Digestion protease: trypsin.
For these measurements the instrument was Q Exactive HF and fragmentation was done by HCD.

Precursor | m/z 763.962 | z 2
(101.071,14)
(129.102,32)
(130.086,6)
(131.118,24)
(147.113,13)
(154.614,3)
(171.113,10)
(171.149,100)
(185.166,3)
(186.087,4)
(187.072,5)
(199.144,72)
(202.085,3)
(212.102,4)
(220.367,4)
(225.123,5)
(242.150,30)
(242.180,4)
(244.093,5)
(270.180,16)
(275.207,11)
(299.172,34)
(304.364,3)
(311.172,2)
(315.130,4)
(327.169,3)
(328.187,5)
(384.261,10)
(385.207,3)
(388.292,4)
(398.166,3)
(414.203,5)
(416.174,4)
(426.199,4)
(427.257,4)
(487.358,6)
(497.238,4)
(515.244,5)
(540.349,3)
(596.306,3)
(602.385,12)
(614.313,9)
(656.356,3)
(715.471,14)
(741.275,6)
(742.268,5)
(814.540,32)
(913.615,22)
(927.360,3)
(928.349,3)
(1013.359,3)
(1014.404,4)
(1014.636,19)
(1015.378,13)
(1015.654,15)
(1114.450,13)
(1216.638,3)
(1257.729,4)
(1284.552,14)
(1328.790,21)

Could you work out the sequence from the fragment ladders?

Precursor m/z 763.962, charge 2+, neutral mass 1525.909 Da.

y ladder, read from the C-terminal end, beginning with water plus a proton (19.018):
y1 147.113: +128.095 = K
y2 275.207: +128.094 = K
y3 388.292: +113.085 = L/I
y4 487.358: +99.066 = V
y5 602.385: +115.027 = D
y6 715.471: +113.086 = L/I
y7 814.540: +99.069 = V
y8 913.615: +99.075 = V
y? 1257.729: +344.114 = a gap that this step does not resolve
From the last y ion up to MH+: 269.19 = perhaps L/I + R (order unknown)

The b series goes from the N-terminus, and its starting value is a proton (1.007):
b2 199.144: +198.137 = tentatively V + V
b3 270.180: +71.036 = A
b4 385.207: +115.027 = D
b6 614.313: +229.106 = perhaps Q + T (order unknown)

These singly charged ions give only part of the sequence: [198.137]AD[229.106]VVLDVLKK. Each L may be isoleucine.

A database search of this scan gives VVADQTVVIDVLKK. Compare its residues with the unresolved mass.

VV accounts for the 198.137 gap (calc. 198.137).
QT accounts for the 229.106 gap (calc. 229.106).
The peptide's calculated mass is 1525.908 Da.

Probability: 99%
Matched peaks: 147.113: y(1), 275.207: y(2), 388.292: y(3), 487.358: y(4), 602.385: y(5), 715.471: y(6), 814.540: y(7), 913.615: y(8), 1257.729: y(11), 1328.790: y(12), 199.144: b(2), 270.180: b(3), 385.207: b(4), 614.313: b(6), 129.102: y(1)-H2O, 130.086: y(1)-NH3, 596.306: b(6)-H2O, 171.149: a(2), 171.113: int(VA), 187.072: int(AD), 244.093: int(DQ), 315.130: int(ADQ), 328.187: int(VID), 416.174: int(ADQT), 427.257: int(VVID), 101.071: Imm-Q